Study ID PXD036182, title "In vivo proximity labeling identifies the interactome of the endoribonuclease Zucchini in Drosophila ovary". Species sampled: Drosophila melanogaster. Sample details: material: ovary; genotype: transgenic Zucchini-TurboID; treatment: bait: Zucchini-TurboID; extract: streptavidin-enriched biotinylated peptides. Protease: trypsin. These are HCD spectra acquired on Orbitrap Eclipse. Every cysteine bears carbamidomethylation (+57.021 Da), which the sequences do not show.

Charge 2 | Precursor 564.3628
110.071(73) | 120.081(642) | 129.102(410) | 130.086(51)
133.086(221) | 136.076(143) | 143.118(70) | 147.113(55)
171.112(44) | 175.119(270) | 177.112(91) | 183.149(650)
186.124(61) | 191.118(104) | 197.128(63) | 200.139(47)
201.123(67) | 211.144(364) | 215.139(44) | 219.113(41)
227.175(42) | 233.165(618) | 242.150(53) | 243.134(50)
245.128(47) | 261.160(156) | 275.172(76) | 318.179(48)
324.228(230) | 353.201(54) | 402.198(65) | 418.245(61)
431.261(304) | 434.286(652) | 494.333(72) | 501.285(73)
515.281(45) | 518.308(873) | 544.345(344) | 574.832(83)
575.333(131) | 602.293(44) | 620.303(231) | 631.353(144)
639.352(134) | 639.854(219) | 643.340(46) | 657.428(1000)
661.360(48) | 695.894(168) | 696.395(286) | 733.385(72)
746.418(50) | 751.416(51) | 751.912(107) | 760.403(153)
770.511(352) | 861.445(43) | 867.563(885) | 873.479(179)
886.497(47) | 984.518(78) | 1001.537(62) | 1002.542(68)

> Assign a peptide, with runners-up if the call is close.
FLPILLGVGAK
Est. probability: 99%
Other candidates: none

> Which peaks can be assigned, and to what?
147.113: y1; 275.172: y3; 431.261: y5; 544.345: y6; 657.428: y7; 770.511: y8; 867.563: y9; 434.286: y9++; 261.160: b2; 129.102: y1-H2O; 130.086: y1-NH3; 200.139: y2-H2O; 201.123: y2-NH3; 233.165: a2; 143.118: internal LG-CO; 171.112: internal LG; 183.149: internal LP-CO; 211.144: internal LP; 227.175: internal IL; 324.228: internal LPI; 494.333: internal PILLG; 120.081: imm(F)
Further peaks fit a co-eluting peptide: AFKASDIQLEFVRIDPFVR [z=4] - 175.119: y1; 219.113: b2; 418.245: b4; 518.308: y4; 620.303: b6; 733.385: b7; 746.418: y6; 861.445: b8